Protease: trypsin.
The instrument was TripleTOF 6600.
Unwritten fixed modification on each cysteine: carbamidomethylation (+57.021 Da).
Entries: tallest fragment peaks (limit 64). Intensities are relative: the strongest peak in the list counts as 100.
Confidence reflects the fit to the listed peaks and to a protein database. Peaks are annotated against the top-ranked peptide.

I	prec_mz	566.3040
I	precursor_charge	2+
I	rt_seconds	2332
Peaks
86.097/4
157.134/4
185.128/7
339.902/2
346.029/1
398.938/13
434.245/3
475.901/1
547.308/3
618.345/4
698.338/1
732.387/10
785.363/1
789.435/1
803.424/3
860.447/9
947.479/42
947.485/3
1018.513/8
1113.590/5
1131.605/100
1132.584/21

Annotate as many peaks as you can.
y5 547.308
y6 +A 618.345
y7 +N 732.387
y8 +A 803.424
y9 +G 860.447
y10 +S 947.479
y11 +A 1018.513
b2 +LA 185.128
a2 157.134
parent 1131.605
immonium L/I 86.097

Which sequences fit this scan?
LASGANALDTAK - 0.99

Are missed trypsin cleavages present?
Missed cleavages: none.

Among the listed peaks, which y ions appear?
y5, y6, y7, y8, y9, y10 and y11.

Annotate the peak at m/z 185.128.
The signal at m/z 185.128 is annotated b2: the first 2 residues (LA), charge 1+.

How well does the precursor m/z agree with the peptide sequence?
Calc. m/z 566.3039, error +0.3 ppm.